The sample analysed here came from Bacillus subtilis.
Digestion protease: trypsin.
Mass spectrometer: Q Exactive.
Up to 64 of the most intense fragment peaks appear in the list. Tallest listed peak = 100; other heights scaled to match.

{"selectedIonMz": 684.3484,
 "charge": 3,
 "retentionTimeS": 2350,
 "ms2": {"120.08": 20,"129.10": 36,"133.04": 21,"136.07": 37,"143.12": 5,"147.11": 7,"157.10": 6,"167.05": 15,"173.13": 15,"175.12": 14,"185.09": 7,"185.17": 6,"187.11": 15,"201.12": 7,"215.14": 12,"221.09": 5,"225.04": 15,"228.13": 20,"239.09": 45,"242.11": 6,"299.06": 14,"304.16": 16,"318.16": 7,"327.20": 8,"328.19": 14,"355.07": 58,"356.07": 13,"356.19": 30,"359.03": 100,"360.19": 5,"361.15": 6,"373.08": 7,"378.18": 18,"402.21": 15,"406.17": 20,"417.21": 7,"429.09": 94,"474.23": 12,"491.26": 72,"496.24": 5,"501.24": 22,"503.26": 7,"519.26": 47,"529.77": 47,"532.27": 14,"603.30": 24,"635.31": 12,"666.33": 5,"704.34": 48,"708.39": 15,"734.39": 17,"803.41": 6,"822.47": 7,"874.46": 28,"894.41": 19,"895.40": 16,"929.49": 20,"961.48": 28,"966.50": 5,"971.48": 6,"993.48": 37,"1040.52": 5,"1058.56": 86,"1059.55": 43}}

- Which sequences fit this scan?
  #1 KPYVM[Oxidation]VC[Carbamidomethyl]VPSGITAVEER (prob. 99%)

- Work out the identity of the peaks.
  - 133.04: immonium C(cam)
- 136.07: immonium Y
- 175.12: y1
- 242.11: int. PSG
- 304.16: y2
- 318.16: b5++
- 360.19: int. PYV
- 529.77: y10++
- 532.27: y4
- 603.30: y5
- 635.31: b5
- 704.34: y6
- 734.39: b6
- 874.46: y8
- 894.41: b7
- 929.49: b8-CH4SO
- 961.48: y9
- 993.48: b8
- 1040.52: y10-H2O
- 1058.56: y10

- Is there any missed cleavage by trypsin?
  No.

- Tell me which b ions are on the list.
  b5, b6, b7 and b8.